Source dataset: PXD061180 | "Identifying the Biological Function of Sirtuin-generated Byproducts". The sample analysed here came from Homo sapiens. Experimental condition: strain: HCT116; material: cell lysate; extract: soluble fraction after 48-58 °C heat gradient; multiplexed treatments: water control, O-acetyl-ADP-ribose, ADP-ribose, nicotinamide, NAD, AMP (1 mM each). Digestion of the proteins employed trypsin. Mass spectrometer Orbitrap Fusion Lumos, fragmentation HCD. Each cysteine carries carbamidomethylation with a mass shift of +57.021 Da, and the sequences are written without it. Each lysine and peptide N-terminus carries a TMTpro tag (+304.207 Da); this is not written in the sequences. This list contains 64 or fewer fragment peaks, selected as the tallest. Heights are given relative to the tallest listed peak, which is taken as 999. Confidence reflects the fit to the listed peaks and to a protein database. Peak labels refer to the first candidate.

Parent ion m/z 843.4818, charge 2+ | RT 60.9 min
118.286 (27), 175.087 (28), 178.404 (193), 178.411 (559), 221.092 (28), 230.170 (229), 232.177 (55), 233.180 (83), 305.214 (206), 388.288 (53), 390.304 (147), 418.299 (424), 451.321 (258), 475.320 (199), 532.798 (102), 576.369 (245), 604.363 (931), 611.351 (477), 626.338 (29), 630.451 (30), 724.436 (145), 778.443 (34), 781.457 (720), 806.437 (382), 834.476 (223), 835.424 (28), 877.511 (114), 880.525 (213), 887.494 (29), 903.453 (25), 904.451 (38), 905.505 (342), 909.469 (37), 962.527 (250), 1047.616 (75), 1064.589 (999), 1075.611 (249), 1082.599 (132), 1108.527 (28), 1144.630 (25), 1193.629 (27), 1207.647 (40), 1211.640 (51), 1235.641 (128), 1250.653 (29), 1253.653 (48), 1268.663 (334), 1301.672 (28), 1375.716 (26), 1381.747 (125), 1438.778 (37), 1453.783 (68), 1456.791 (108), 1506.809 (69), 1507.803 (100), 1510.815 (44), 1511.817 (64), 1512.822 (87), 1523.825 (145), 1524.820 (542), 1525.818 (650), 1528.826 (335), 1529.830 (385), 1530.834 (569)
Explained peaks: 305.214 is intact tag, 390.304 is a(1)+, 418.299 is b(1)+, 451.321 is y(1)+, 475.320 is b(2)+, 576.369 is a(3)+, 604.363 is b(3)+, 611.351 is y(2)+, 724.436 is y(3)+, 778.443 is a(4)+, 781.457 is y(4)+, 806.437 is b(4)+, 834.476 is precursor-H2O++, 877.511 is a(5)+, 880.525 is y(5)+, 887.494 is b(5)-H2O+, 905.505 is b(5)+, 962.527 is b(6)+, 1047.616 is a(7)+, 1075.611 is b(7)+, 1082.599 is y(6)+, 1193.629 is y(7)-H2O+, 1207.647 is a(8)+, 1211.640 is y(7)+, 1235.641 is b(8)+, 1250.653 is y(8)-H2O+, 1268.663 is y(8)+
Peptide: LGEW[+15.9949]VGLCK (very likely)
Modifications: oxidation on W4; Monoisotopic mass: 1684.9468 Da; Explained intensity: 52%; Taxon: Homo sapiens; Observed mass: 1684.949 Da; Residues whose order the peaks leave open: none